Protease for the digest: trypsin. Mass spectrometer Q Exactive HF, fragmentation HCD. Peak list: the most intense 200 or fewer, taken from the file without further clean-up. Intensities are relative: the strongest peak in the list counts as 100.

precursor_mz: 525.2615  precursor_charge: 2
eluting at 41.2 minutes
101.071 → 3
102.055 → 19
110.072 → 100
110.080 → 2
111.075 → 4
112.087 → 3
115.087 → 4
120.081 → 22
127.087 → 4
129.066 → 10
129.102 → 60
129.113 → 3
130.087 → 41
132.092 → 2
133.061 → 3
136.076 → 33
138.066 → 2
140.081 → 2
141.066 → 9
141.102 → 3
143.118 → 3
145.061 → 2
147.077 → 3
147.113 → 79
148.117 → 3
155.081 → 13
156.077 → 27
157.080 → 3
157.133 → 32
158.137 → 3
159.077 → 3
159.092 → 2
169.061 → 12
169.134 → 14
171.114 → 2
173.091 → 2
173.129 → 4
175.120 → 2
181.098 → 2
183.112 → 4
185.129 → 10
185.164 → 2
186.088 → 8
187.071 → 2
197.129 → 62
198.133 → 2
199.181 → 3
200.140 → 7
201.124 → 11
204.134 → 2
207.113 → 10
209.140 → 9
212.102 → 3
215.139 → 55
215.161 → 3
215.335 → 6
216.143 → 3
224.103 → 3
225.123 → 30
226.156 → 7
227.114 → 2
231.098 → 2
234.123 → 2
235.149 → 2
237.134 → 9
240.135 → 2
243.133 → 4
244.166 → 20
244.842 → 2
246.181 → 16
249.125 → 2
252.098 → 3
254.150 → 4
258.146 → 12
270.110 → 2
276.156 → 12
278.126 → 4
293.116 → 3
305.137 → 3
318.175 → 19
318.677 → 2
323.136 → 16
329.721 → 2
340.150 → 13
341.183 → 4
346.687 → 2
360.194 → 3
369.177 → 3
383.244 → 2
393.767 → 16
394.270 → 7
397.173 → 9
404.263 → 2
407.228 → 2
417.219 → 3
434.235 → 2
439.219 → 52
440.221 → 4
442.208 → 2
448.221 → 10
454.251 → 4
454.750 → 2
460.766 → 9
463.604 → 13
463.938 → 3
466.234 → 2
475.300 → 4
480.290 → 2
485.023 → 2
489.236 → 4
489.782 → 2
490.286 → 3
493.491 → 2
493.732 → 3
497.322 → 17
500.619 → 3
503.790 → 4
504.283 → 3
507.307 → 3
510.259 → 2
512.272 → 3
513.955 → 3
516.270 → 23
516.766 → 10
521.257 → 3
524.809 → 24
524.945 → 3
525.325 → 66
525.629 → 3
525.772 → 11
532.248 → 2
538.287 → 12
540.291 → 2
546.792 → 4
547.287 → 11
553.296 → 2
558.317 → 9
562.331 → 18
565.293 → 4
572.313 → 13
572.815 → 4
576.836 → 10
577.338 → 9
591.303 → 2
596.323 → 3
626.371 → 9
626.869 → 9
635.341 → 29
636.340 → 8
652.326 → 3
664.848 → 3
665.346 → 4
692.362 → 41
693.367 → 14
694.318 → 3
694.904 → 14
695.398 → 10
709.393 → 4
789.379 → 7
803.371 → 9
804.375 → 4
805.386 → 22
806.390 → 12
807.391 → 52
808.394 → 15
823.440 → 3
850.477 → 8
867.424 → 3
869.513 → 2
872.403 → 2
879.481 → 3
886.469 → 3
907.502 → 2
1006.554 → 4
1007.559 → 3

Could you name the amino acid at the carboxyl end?
Residue: lysine (K).

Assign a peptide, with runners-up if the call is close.
ELDGPVYEK
Assignment confidence: 0.99
Competing matches: none close

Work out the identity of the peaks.
y1 (147.113) | y1-H2O (129.102) | a2 (215.139) | y3 (439.219) | y7 (807.391) | y6 (692.362) | y1-NH3 (130.087) | imm Y (136.076) | b2-H2O (225.123) | y5 (635.341) | y5^2 (318.175) | a1 (102.055) | y7+i (808.394) | y6+i (693.367) | b3-H2O (340.150) | y2 (276.156) | y4 (538.287) | y2-H2O (258.146) | b4-H2O (397.173) | y5+i (636.340) | y7-H2O (789.379) | internal PVYE (489.236) | b2 (243.133) | internal GPV (254.150) | y3+i (440.221) | internal DGPV (369.177) | a2+i (216.143) | y1+i (148.117) | internal PVY (360.194) | y4-NH3 (521.257) | y6^2 (346.687) | y5^2+i (318.677) | internal DGP (270.110)

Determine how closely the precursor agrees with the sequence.
From the calculated m/z, 525.2611, an error of +0.7 ppm follows.